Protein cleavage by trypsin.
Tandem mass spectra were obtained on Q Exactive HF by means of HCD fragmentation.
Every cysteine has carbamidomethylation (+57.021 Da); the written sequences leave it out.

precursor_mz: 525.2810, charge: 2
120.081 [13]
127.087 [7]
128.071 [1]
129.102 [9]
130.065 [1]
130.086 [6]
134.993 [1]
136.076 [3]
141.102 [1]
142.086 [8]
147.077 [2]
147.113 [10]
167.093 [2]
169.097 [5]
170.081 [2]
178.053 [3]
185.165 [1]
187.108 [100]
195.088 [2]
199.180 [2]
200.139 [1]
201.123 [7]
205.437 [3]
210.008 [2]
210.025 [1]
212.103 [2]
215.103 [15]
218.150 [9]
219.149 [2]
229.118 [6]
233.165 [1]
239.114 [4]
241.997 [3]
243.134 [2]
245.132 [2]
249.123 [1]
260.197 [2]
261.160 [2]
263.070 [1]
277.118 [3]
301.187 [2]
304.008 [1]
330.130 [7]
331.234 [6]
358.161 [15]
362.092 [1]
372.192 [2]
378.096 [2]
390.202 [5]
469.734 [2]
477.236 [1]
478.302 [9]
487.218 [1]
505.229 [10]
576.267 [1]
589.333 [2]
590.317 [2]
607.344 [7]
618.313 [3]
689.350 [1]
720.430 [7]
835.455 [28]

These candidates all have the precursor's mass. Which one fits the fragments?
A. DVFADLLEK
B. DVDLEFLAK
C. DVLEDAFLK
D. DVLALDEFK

Choice B, DVDLEFLAK. Matches (b and y ions) = 3 for A, 9 for B, 5 for C and 3 for D.

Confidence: 0.99
Marked peaks: 120.081: Imm-F; 129.102: y1-H2O+; 130.086: y1-NH3+; 147.113: y1+; 187.108: a2+; 200.139: y2-H2O+; 201.123: y2-NH3+; 215.103: b2+; 218.150: y2+; 229.118: internal DL; 233.165: internal FL-CO; 243.134: internal LE; 249.123: internal EF-CO; 261.160: internal FL; 277.118: internal EF; 330.130: b3+; 331.234: y3+; 358.161: internal DLE; 372.192: internal LEF-H2O; 390.202: internal LEF; 478.302: y4+; 505.229: internal DLEF; 589.333: y5-H2O+; 590.317: y5-NH3+; 607.344: y5+; 720.430: y6+; 835.455: y7+